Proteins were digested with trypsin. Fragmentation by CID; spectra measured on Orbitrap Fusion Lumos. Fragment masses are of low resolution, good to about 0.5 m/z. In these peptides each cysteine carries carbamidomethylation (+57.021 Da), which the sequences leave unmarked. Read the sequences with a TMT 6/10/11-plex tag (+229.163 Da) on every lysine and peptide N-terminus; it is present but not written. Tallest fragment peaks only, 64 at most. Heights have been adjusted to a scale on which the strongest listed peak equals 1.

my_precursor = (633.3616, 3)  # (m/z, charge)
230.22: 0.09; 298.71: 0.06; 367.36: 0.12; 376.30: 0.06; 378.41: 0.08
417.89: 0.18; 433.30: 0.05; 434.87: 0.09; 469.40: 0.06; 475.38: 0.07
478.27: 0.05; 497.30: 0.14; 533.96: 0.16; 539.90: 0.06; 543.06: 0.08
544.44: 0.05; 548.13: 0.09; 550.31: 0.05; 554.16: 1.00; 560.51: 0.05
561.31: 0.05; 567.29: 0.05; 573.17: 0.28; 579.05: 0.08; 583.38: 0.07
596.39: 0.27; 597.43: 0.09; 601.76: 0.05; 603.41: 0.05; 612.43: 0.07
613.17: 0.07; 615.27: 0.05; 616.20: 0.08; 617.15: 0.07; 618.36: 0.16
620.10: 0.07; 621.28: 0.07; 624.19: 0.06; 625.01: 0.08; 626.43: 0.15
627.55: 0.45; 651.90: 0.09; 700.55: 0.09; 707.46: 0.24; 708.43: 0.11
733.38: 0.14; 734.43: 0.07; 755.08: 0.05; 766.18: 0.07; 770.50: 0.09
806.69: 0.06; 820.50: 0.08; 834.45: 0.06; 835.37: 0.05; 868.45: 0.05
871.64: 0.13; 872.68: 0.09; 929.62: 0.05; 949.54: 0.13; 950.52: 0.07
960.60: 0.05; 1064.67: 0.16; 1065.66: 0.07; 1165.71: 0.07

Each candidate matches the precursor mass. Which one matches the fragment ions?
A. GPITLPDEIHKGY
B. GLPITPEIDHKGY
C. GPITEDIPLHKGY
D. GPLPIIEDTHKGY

Best fit: D
The matched b and y ions number 8 for A, 8 for B, 8 for C and 16 for D.

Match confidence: near certain
Matched peaks:
b11^3 554.16
parent-H2O^3 627.55
b12^3 573.17
y3 596.39
b5 707.46
y5^2 417.89
b8 1064.67
b3 497.30
y4 733.38
b7 or y6 949.54
y4^2 367.36
b5+i 708.43
b10^2 651.90
y3+i 597.43
b6 820.50
b9 1165.71
y4+i 734.43
b9^2 583.38
b8+i 1065.66
y5 834.45
y12^2 806.69
y3^2 298.71
y7^2 539.90
a3 469.40